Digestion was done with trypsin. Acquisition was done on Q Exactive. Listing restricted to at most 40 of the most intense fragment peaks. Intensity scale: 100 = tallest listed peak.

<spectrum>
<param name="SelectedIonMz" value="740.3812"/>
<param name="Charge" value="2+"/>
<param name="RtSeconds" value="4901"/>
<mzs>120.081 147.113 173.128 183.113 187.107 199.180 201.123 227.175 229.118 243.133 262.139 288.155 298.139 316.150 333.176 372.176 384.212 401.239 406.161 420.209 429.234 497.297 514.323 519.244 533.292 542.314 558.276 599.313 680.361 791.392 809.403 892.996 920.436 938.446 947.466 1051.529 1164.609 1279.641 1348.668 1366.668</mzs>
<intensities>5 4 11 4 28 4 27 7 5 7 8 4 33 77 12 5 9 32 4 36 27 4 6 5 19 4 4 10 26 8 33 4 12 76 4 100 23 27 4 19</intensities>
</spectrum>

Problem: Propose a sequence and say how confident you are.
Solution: LSDILEEFLSADK
Posterior probability: 99%

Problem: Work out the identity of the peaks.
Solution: Imm-F 120.08; y1 147.11; a2 173.13; b2-18 183.11; internal IL-28 199.18; b2 201.12; internal IL 227.18; internal DI 229.12; internal LE 243.13; y2 262.14; a3 288.16; b3-18 298.14; b3 316.15; y3 333.18; internal LEE 372.18; a4 401.24; internal EEF 406.16; y4 420.21; b4 429.23; a5 514.32; internal LEEF 519.24; y5 533.29; b5 542.31; y6 680.36; y7-18 791.39; y7 809.40; y8-18 920.44; y8 938.45; b8 947.47; y9 1051.53; y10 1164.61; y11 1279.64; y12-18 1348.67; y12 1366.67

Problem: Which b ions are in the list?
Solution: b2, b3, b4, b5 and b8.

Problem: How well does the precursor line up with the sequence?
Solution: Taking 740.3825 as the calculated m/z, the error equals -1.8 ppm.

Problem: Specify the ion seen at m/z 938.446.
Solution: m/z 938.446 is identified as y8, representing the last 8 residues (EEFLSADK), charge 1+.